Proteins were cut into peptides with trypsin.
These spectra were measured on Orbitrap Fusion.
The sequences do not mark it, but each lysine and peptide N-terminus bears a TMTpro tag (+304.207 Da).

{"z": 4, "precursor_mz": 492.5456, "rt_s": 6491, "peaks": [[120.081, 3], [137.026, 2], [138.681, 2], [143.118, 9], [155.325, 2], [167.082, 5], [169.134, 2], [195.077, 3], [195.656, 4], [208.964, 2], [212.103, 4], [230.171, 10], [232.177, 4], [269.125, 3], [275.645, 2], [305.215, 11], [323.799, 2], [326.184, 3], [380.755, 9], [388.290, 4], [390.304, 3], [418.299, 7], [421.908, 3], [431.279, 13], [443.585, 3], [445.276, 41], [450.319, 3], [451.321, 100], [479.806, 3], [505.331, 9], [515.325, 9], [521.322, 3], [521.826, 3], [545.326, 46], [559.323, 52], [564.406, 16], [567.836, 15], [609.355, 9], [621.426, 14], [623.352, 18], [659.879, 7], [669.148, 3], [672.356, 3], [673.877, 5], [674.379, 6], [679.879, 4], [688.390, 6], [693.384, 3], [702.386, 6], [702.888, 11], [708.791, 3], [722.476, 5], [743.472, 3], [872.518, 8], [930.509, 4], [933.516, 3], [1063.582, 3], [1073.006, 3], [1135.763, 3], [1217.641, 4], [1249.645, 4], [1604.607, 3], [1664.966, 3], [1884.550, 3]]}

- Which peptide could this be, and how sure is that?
  1. ISVREPMQTGIK, 99%

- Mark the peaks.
  y1 451.321
y2 564.406
y3 621.426
y4 722.476
b1 418.299
b2 505.331
b4++ 380.755
b5++ 445.276
b7++ 559.323
b8++ 623.352
b9++ 673.877
b10++ 702.386
b4-NH3 743.472
b5-NH3 872.518
b10-H2O++ 693.384
a1 390.304
cleaved tag 305.215
b9++ 13C 674.379

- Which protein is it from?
  ATP synthase F(1) complex subunit alpha, mitochondrial (Atp5f1a, Q03265), residues 183 to 194.

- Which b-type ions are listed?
  b1, b2, b4, b5, b7, b8, b9 and b10.

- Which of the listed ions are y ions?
  y1, y2, y3 and y4.